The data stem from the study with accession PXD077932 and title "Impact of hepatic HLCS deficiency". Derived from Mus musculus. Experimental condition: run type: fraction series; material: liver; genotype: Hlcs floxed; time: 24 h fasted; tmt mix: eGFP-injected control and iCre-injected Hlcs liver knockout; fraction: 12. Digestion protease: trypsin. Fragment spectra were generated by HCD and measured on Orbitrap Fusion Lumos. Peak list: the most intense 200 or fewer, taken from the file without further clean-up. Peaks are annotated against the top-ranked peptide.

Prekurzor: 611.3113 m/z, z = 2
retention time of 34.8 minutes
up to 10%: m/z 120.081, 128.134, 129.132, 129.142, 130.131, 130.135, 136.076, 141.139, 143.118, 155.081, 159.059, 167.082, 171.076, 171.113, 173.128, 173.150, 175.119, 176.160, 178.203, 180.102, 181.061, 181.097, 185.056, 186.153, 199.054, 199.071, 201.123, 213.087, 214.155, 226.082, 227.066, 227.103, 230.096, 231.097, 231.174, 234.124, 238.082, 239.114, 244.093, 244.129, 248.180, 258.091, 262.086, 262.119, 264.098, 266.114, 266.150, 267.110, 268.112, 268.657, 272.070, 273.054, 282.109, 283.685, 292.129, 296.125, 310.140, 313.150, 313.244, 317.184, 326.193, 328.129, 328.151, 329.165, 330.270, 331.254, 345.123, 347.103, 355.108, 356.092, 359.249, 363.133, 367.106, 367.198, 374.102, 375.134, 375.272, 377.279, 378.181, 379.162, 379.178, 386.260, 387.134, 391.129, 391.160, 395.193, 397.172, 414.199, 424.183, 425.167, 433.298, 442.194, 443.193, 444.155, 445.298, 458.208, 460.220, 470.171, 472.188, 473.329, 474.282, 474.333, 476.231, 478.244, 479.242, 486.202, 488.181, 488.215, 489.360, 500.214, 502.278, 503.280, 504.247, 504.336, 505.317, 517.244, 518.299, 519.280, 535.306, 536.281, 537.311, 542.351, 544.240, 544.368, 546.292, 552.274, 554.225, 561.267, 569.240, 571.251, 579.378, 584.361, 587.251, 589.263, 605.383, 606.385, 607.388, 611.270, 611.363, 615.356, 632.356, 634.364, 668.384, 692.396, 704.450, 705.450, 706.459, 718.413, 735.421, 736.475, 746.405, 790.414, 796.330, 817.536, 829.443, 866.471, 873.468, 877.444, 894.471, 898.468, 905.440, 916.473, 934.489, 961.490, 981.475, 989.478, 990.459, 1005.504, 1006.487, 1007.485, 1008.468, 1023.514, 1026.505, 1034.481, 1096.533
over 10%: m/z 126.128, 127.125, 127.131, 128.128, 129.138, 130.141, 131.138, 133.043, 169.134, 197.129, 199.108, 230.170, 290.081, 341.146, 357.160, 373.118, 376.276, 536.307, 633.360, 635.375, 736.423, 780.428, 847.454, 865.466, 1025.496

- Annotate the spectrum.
  376.28 (y1); 536.31 (y2); 633.36 (y3); 780.43 (y4); 894.47 (y5); 1023.51 (y6); 199.11 (b2); 328.15 (b3); 442.19 (b4); 589.26 (b5); 359.25 (y1-17); 518.30 (y2-18); 519.28 (y2-17); 877.44 (y5-17); 1005.50 (y6-18); 1006.49 (y6-17); 552.27 (y7-17^2+); 181.10 (b2-18); 310.14 (b3-18); 424.18 (b4-18); 425.17 (b4-17); 571.25 (b5-18); 171.11 (a2); 414.20 (a4); 561.27 (a5); 341.15 (int PEN); 391.16 (int ENF); 488.22 (int PENF); 120.08 (imm. F); 133.04 (imm. C(cam)); 230.17 (tag ion); 126.13 (tag reporter); 127.13 (tag reporter); 127.13 (tag reporter); 128.13 (tag reporter); 128.13 (tag reporter); 129.13 (tag reporter); 129.14 (tag reporter); 129.14 (tag reporter); 130.13 (tag reporter); 130.14 (tag reporter); 130.14 (tag reporter); 131.14 (tag reporter); 231.17 (tag ion isotope); 377.28 (y1 isotope); 443.19 (b4 isotope); 537.31 (y2 isotope); 634.36 (y3 isotope)

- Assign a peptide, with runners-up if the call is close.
  1. TPENFPC(cam)K(tmt) | 0.99

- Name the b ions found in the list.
  b2, b3, b4 and b5.

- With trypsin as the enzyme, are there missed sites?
  None.

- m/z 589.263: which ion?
  For m/z 589.263, the assignment is b5: the first 5 residues (TPENF), charge 1+.

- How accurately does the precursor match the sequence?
  The deviation from the calculated m/z of 611.3104 is +1.5 ppm.